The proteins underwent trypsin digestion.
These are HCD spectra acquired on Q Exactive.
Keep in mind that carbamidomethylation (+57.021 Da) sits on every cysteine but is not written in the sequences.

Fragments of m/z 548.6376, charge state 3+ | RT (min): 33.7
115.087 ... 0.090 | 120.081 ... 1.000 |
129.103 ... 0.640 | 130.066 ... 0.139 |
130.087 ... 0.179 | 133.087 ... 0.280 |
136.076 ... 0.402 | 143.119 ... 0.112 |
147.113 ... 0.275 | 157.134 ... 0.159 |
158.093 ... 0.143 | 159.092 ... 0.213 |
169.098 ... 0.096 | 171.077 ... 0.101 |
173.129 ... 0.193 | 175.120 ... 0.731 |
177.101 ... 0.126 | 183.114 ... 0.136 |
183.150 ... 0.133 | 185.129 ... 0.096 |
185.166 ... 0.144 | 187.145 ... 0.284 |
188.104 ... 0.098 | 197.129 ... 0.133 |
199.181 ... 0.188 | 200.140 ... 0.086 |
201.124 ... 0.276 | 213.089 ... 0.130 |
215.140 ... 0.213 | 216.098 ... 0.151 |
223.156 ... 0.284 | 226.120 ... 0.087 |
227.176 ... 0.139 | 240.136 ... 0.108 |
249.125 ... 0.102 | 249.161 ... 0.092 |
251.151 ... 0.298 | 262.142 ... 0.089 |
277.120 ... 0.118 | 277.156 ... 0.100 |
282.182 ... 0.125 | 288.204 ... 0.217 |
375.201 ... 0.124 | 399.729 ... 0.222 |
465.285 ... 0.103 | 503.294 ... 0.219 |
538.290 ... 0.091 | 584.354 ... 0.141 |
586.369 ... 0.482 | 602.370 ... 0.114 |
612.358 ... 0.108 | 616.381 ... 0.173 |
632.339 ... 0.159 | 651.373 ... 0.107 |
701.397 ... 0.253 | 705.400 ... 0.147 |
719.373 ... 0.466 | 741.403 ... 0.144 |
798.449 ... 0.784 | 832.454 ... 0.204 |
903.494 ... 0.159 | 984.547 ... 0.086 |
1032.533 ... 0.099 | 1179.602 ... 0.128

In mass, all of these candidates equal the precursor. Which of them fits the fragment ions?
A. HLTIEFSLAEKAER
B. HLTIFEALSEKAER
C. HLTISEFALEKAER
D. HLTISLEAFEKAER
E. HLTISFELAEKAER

B, sequence HLTIFEALSEKAER.

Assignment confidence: 99%
Ions assigned: 120.081 imm F; 158.093 y1-NH3; 175.120 y1; 188.104 y3^2; 223.156 a2; 251.151 b2; 375.201 y3; 465.285 b4; 503.294 y4; 584.354 a5; 612.358 b5; 632.339 y5; 719.373 y6; 741.403 b6; 832.454 y7; 903.494 y8; 1032.533 y9; 1179.602 y10